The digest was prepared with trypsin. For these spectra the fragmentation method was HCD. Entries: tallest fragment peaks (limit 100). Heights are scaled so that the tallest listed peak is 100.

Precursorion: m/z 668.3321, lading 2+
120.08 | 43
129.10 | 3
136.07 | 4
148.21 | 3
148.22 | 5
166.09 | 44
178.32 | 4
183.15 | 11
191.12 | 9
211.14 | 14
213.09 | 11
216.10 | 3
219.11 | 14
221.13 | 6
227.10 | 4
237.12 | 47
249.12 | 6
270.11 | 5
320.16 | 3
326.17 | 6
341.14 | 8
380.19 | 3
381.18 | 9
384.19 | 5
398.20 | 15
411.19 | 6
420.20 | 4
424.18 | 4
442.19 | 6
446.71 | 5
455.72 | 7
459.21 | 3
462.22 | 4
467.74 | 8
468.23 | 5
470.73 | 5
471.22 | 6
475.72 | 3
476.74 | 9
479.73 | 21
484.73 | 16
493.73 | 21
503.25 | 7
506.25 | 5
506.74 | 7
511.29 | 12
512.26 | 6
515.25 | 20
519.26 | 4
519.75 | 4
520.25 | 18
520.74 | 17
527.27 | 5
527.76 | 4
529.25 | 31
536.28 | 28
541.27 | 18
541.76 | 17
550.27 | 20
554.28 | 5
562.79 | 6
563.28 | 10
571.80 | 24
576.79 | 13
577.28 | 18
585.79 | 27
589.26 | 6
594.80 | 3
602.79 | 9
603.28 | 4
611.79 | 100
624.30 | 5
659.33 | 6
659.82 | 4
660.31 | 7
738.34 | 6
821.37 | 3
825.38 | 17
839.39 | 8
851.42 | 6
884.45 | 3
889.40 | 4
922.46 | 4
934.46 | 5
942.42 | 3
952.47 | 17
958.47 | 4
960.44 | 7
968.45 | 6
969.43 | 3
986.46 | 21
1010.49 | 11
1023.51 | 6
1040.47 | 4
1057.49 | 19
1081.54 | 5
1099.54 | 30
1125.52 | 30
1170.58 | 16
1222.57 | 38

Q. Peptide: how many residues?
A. A total of 12 residues.

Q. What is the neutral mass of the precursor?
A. Applying (m/z − 1.00728) × 2 yields 1334.650 Da.

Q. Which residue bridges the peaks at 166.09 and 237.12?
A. The observed gap, 71.03, agrees with the residue mass of alanine (A), 71.04.

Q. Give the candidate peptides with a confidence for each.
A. IPDGKPENTFAF
How sure: 99%

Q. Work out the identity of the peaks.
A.
mz,ion
166.09,y1+
237.12,y2+
384.19,y3+
825.38,y7+
1010.49,y9+
1125.52,y10+
1222.57,y11+
611.79,y11++
211.14,b2+
326.17,b3+
511.29,b5+
851.42,b8+
952.47,b9+
476.74,b9++
1099.54,b10+
550.27,b10++
1170.58,b11+
585.79,b11++
219.11,y2-H2O+
602.79,y11-H2O++
603.28,y11-NH3++
934.46,b9-H2O+
467.74,b9-H2O++
468.23,b9-NH3++
1081.54,b10-H2O+
541.27,b10-H2O++
541.76,b10-NH3++
576.79,b11-H2O++
577.28,b11-NH3++
183.15,a2+
659.33,precursor-H2O++
659.82,precursor-NH3++
213.09,int. PD
216.10,int. NT
221.13,int. TF-CO
227.10,int. PE
249.12,int. TF
270.11,int. PDG
320.16,int. TFA
341.14,int. PEN
398.20,int. PDGK
442.19,int. PENT
589.26,int. PENTF
624.30,int. PDGKPE
120.08,imm. F